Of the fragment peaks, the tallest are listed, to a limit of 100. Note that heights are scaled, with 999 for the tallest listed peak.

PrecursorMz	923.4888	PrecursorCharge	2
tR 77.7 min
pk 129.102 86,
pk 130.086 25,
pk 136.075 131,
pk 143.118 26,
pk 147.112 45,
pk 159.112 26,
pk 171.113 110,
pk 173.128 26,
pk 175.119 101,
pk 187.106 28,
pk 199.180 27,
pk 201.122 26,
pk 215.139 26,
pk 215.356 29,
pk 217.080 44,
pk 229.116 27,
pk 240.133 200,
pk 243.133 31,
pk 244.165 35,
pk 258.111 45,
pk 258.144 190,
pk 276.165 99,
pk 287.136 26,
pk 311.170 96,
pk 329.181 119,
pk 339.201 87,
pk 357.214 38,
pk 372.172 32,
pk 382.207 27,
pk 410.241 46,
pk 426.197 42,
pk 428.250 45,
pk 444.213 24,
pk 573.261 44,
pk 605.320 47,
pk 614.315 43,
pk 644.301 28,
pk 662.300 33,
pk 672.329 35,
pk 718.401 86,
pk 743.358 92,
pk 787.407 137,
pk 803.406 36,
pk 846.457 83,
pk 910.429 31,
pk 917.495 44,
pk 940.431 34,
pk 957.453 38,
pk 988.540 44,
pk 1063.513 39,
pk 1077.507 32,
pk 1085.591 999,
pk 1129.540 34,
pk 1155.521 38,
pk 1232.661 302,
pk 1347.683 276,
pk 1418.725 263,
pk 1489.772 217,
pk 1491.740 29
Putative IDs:
1) VASVAADFPAAQLSLETR	almost certain
Mods: none
Precursor error: -0.1 ppm
Explained intensity: 76%
Bonds covered: 14 of 17
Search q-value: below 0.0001
Organism: Nasonia vitripennis
Measured neutral mass: 1844.963 Da
Ions assigned: a(2) 143.118, int SV-CO 159.112, b(2) 171.113, int LS-CO 173.128, y(1) 175.119, int SV 187.106, int LS 201.122, int LE-CO 215.139, b(3)-H2O 240.133, int LE 243.133, b(3) 258.144, y(2) 276.165, int QLS-H2O 311.170, int QLS 329.181, b(4)-H2O 339.201, b(4) 357.214, b(5)-H2O 410.241, b(5) 428.250, y(5) 605.320, b(7) 614.315, y(6) 718.401, b(8)-H2O 743.358, y(7) 846.457, y(8) 917.495, y(9) 988.540, y(10) 1085.591, y(11) 1232.661, y(12) 1347.683, y(13) 1418.725, y(14) 1489.772

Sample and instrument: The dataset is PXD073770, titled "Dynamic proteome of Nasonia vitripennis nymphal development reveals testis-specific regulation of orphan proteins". Source species: Nasonia vitripennis. For digestion, trypsin was used. Instrument for these spectra: Q Exactive HF.